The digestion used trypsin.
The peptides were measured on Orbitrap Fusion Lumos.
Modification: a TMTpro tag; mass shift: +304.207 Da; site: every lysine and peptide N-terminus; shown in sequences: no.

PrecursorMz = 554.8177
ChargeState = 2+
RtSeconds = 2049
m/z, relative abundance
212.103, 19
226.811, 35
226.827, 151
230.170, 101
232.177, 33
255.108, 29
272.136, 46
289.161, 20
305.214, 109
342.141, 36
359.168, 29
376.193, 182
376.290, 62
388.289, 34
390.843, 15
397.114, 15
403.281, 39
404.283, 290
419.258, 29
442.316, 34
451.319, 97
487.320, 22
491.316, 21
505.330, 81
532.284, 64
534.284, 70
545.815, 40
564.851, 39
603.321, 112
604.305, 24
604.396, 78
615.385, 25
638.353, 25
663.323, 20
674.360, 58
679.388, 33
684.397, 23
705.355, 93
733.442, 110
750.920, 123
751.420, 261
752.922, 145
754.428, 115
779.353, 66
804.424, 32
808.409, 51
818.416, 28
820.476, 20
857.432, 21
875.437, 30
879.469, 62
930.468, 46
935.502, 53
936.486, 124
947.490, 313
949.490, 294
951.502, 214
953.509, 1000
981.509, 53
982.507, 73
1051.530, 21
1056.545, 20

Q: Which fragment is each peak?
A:
289.161	y2 +NR
376.193	y3 +S
604.305	y5 +VE
705.355	y6 +T
404.283	b1 +V
505.330	b2 +T
604.396	b3 +V
733.442	b4 +E
820.476	b5 +S
272.136	y2-NH3
359.168	y3-NH3
487.320	b2-H2O
376.290	a1
545.815	prec-H2O^2
305.214	cleaved tag

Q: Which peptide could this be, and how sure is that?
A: VTVESNR
Confidence in the match: 95%

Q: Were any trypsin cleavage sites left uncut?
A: Missed cleavages: none.

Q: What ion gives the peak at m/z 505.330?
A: m/z 505.330 is identified as b2, representing the first 2 residues (VT), charge 1+.

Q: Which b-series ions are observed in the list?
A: b1, b2, b3, b4 and b5.